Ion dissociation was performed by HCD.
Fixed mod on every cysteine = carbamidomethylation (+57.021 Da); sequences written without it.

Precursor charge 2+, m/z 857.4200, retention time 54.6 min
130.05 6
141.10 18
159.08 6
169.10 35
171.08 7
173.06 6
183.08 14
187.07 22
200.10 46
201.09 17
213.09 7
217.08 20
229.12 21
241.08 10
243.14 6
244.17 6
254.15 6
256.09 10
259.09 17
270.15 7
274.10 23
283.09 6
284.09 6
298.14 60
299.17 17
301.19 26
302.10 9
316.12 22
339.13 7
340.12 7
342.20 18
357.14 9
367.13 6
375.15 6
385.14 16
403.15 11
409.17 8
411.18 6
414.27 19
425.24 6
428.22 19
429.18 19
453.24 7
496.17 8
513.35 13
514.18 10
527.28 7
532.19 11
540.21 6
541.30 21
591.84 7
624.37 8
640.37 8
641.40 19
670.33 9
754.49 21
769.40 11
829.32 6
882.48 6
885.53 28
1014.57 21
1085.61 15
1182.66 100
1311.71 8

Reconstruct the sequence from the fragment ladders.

The precursor is at m/z 857.4200, its charge is 2+, and its neutral mass is 1712.825 Da.

Series: y; read from: C-terminus; start: water plus a proton (19.018):
y2 244.17: +225.15 = a gap that may be K + P (this step gives no order)
y3 301.19: +57.02 = G
y4 414.27: +113.08 = L/I
y6 641.40: +227.13 = a gap that may be A + R, or L/I + N, or Q + V (this step gives no order)
y7 754.49: +113.09 = L/I
y8 885.53: +131.04 = M
y9 1014.57: +129.04 = E
y10 1085.61: +71.04 = A
y11 1182.66: +97.05 = P
y12 1311.71: +129.05 = E
What remains between the final y ion and the whole peptide (MH+)? 402.12 = a gap, left open

b ladder from the N-terminus, baseline proton = 1.007:
b2 217.08: +216.07 = a gap that may be D + T, or E + S (this step gives no order)
b3 274.10: +57.02 = G
b4 403.15: +129.05 = E
b5 532.19: +129.04 = E
b? 829.32: +297.13 = a gap, left open

These steps get as far as [216.07 Da]GEEPAEML[227.13 Da]LG[225.15 Da], leaving the gaps open. Read L as L or I.

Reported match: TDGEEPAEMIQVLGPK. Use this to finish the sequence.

216.07 = TD (calculated 216.075)
227.13 = QV (calculated 227.127)
225.15 = PK (calculated 225.148)
Peptide mass: 1712.829 Da (calculated).

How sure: fairly confident
Ion assignments:
- 1182.66: y11
- 298.14: int. EPA
- 885.53: y8
- 301.19: y3
- 274.10: b3
- 316.12: int. GEE
- 754.49: y7
- 1014.57: y9
- 217.08: b2
- 429.18: int. PAEM
- 641.40: y6
- 414.27: y4
- 385.14: b4-H2O
- 1085.61: y10
- 532.19: b5
- 403.15: b4
- 256.09: b3-H2O
- 514.18: b5-H2O
- 302.10: int. DGE
- 670.33: int. PAEMIQ
- 624.37: y6-NH3
- 1311.71: y12
- 591.84: y11++
- 284.09: int. DGE-H2O
- 244.17: y2
- 829.32: b8
- 375.15: a4